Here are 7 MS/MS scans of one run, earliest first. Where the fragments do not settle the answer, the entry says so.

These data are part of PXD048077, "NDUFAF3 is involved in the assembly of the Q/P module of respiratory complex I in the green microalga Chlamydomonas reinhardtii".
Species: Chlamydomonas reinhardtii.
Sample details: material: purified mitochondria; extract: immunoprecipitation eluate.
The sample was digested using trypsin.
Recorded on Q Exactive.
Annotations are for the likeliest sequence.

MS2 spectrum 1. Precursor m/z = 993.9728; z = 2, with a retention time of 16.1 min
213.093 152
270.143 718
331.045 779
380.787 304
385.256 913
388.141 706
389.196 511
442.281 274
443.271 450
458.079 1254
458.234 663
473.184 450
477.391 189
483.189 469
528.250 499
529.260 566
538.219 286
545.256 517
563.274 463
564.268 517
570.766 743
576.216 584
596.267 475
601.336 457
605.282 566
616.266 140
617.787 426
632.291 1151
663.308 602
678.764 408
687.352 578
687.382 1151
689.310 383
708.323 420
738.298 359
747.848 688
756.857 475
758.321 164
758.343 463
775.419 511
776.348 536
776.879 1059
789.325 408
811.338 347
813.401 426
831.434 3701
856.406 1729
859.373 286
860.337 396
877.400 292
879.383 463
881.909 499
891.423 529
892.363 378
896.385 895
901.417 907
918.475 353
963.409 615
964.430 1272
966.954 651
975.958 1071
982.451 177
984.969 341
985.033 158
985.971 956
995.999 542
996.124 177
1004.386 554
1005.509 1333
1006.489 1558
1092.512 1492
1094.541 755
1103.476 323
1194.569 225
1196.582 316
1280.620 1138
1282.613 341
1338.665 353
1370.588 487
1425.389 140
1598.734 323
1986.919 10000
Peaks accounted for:
| m/z | ion |
|---|---|
| 385.256 | y3 |
| 442.281 | y4 |
| 687.382 | y7 |
| 831.434 | y9 |
| 918.475 | y10 |
| 1005.509 | y11 |
| 1092.512 | y12 |
| 1280.620 | y14 |
| 1598.734 | y18 |
| 856.406 | y19++ |
| 389.196 | b4 |
| 563.274 | b6 |
| 982.451 | b11 |
| 747.848 | y17-NH3++ |
| 891.423 | y20-NH3++ |
| 458.234 | b5-H2O |
| 545.256 | b6-H2O |
| 632.291 | b7-H2O |
| 689.310 | b8-H2O |
| 776.348 | b9-H2O |
| 877.400 | b10-H2O |
| 964.430 | b11-H2O |
| 984.969 | prec-H2O++ |
Likeliest peptide: STSLSSSGSTSSSGSSSAGPLR
Match probability: 0.99
Elemental formula: C76H131N25O37; Intensity explained: 33%; Order not shown by the fragments: S1-S3, S7-G8, S9-T10, G14-S15, S16-A18, P20-R22

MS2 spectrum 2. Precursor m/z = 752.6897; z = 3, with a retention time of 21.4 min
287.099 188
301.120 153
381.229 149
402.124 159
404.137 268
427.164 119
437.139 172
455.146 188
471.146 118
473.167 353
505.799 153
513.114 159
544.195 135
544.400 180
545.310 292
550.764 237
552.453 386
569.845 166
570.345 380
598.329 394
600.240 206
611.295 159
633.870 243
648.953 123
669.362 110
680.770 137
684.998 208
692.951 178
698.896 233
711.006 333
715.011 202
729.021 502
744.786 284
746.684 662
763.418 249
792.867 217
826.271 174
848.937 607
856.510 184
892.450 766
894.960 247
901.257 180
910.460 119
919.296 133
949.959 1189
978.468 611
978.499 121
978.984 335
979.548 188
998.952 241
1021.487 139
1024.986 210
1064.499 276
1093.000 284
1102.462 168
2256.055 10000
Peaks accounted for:
| m/z | ion |
|---|---|
| 545.310 | y4 |
| 505.799 | y8++ |
| 569.845 | y9++ |
| 633.870 | y10++ |
| 848.937 | y14++ |
| 892.450 | y15++ |
| 949.959 | y16++ |
| 978.468 | y17++ |
| 1064.499 | y19++ |
| 1093.000 | y20++ |
| 301.120 | b4 |
| 473.167 | b6 |
| 455.146 | b6-H2O |
| 746.684 | prec-H2O+++ |
| 2256.055 | prec |
| 287.099 | int GGDG |
Likeliest peptide: AGGDGDSGDEEQQRPVIEQIR
Match probability: 0.99
Elemental formula: C90H146N30O38; Intensity explained: 66%; Order not shown by the fragments: G3-D4, G8-E11, R14-I17, E18-R21

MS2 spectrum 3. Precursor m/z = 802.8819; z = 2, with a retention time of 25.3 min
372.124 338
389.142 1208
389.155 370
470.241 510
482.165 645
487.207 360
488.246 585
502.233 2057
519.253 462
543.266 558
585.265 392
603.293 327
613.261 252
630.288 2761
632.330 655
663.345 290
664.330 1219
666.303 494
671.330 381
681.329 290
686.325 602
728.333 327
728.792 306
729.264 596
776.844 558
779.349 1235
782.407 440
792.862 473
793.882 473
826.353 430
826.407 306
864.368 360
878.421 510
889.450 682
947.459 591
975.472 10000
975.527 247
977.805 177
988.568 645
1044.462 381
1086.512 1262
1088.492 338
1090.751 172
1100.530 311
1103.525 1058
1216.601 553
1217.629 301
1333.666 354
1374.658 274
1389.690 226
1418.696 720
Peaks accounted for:
| m/z | ion |
|---|---|
| 664.330 | y6 |
| 779.349 | y7 |
| 878.421 | y8 |
| 975.472 | y9 |
| 488.246 | y9++ |
| 1103.525 | y10 |
| 1216.601 | y11 |
| 1418.696 | y13 |
| 389.142 | b3 |
| 502.233 | b4 |
| 630.288 | b5 |
| 826.407 | b7 |
| 1086.512 | y10-NH3 |
| 543.266 | y10-H2O++ |
| 613.261 | b5-NH3 |
| 793.882 | prec-H2O++ |
Likeliest peptide: WSDLQPVDSETATR
Match probability: 0.99
Elemental formula: C68H105N19O26; Intensity explained: 63%; Order not shown by the fragments: S2-D3, S9-R14

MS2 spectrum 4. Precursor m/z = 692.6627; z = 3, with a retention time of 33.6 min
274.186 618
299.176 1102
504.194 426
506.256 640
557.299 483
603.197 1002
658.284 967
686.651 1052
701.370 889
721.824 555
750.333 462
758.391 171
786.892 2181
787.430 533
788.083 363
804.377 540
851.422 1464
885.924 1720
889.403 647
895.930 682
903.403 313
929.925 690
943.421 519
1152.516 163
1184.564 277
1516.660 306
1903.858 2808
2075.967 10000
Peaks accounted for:
| m/z | ion |
|---|---|
| 274.186 | y2 |
| 758.391 | y13++ |
| 786.892 | y14++ |
| 851.422 | y15++ |
| 1903.858 | y17 |
| 504.194 | b5 |
| 885.924 | y16-H2O++ |
| 943.421 | y17-H2O++ |
| 686.651 | prec-H2O+++ |
| 2075.967 | prec |
Likeliest peptide: ATDSEGDGDLSSDRIPWVR
Match probability: 0.90
Elemental formula: C86H134N26O34; Intensity explained: 66%; Order not shown by the fragments: A1-T2, D3-S4, D7-W17, V18-R19

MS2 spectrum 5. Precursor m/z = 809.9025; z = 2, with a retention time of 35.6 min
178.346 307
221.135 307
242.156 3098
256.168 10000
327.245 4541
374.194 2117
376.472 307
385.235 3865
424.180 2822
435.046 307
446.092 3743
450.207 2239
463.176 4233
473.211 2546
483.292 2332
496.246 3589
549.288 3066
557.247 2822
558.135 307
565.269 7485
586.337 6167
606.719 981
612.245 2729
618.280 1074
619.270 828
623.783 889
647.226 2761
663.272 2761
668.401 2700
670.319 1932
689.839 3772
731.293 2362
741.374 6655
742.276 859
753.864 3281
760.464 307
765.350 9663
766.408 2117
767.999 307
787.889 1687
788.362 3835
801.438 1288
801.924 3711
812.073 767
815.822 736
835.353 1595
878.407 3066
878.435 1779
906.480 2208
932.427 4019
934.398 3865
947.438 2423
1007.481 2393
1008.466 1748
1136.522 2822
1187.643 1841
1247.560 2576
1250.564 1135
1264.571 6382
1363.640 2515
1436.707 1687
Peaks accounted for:
| m/z | ion |
|---|---|
| 565.269 | y5 |
| 765.350 | y7 |
| 878.435 | y8 |
| 1007.481 | y9 |
| 1136.522 | y10 |
| 1264.571 | y11 |
| 1363.640 | y12 |
| 256.168 | b3 |
| 483.292 | b5 |
| 741.374 | b7 |
| 619.270 | y6-NH3 |
| 1247.560 | y11-NH3 |
| 623.783 | y11-H2O++ |
Likeliest peptide: LAAVQEEIEAMGETK
Match probability: 0.99
Elemental formula: C68H115N17O26S; Intensity explained: 34%; Order not shown by the fragments: L1-A3, E9-A10, M11-K15

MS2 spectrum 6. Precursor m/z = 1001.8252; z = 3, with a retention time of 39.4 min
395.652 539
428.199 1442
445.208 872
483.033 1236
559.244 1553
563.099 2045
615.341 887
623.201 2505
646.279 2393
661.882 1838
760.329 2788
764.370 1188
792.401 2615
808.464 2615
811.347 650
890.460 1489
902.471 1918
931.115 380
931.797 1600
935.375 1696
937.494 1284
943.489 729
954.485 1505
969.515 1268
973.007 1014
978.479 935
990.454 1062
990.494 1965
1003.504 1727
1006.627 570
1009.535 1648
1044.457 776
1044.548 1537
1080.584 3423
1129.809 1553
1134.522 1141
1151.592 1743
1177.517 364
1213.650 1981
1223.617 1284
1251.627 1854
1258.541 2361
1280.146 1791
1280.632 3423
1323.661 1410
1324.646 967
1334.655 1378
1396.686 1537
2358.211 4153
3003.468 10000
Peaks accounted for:
| m/z | ion |
|---|---|
| 2358.211 | y24 |
| 1251.627 | y26++ |
| 1280.146 | y27++ |
| 1323.661 | y28++ |
| 445.208 | b6 |
| 559.244 | b8 |
| 646.279 | b9 |
| 760.329 | b11 |
| 3003.468 | prec |
Likeliest peptide: AAAGSSGGSGGSAAAAAADPDAFNFVQVGRPIR
Match probability: 0.60

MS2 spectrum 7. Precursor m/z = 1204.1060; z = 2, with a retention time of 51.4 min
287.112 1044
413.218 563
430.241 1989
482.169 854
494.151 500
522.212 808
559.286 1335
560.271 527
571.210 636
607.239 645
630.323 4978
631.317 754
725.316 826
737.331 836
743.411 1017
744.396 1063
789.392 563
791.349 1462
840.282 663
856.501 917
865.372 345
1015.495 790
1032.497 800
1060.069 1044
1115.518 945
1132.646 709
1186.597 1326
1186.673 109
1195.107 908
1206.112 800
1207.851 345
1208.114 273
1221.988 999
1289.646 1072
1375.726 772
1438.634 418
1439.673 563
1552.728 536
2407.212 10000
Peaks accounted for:
| m/z | ion |
|---|---|
| 430.241 | y4 |
| 559.286 | y5 |
| 630.323 | y6 |
| 743.411 | y7 |
| 856.501 | y8 |
| 1132.646 | y10 |
| 1375.726 | y12 |
| 1060.069 | y20++ |
| 607.239 | b8 |
| 791.349 | b10 |
| 1032.497 | b12 |
| 1438.634 | b15 |
| 413.218 | y4-NH3 |
| 1195.107 | prec-H2O++ |
| 2407.212 | prec |
Likeliest peptide: SGGSSSGSALQLENYLLLAEPSAR
Match probability: 0.90
Elemental formula: C102H167N29O38; Intensity explained: 62%; Order not shown by the fragments: S1-S4, S5-S8, A9-L10, Q11-L12, E13-N14, P21-R24